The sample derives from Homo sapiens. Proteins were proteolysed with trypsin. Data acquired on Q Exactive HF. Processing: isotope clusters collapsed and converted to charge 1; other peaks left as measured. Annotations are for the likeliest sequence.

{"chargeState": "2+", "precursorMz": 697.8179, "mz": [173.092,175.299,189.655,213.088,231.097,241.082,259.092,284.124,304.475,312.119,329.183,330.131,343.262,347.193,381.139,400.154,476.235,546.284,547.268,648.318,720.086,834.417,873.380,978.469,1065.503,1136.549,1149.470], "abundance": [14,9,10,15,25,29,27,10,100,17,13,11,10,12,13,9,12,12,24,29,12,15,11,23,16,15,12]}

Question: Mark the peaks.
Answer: [(347.193, "y3"), (476.235, "y4"), (547.268, "y5"), (648.318, "y6"), (834.417, "y8"), (978.469, "y10"), (1065.503, "y11"), (1136.549, "y12"), (259.092, "b2"), (330.131, "b3"), (329.183, "y3-H2O"), (241.082, "b2-H2O"), (312.119, "b3-H2O"), (231.097, "a2"), (173.092, "TA internal")]

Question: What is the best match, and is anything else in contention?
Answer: {"EEASGSSVTAEEAK": "almost certain"}